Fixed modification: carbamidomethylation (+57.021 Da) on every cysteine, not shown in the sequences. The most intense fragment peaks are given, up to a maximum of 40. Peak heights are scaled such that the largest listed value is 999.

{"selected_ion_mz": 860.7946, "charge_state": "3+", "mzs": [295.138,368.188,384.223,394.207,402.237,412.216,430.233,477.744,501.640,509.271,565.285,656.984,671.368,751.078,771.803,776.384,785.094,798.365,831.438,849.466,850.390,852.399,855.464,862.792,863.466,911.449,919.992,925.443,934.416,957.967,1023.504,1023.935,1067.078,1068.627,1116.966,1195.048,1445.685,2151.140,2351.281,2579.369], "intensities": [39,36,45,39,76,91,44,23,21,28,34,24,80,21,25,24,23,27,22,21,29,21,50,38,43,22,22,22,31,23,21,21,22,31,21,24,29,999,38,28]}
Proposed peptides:
- AGTTVPESIHSFIGDGLVKPEALNK: 60%
Neutral mass: 2579.362 Da
Peak labels: 671.368 is y6; 1068.627 is y10; 2151.140 is y20; 2351.281 is y22; 430.233 is b5; 1067.078 is y20-H2O^2; 412.216 is b5-H2O; 509.271 is b6-H2O; 776.384 is b16-H2O^2; 402.237 is a5

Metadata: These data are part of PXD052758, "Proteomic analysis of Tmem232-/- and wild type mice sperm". The sample was taken from Mus musculus. The protease used was trypsin. Acquired on timsTOF Pro. Fragments with a clear isotope pattern were recalculated as singly charged ions.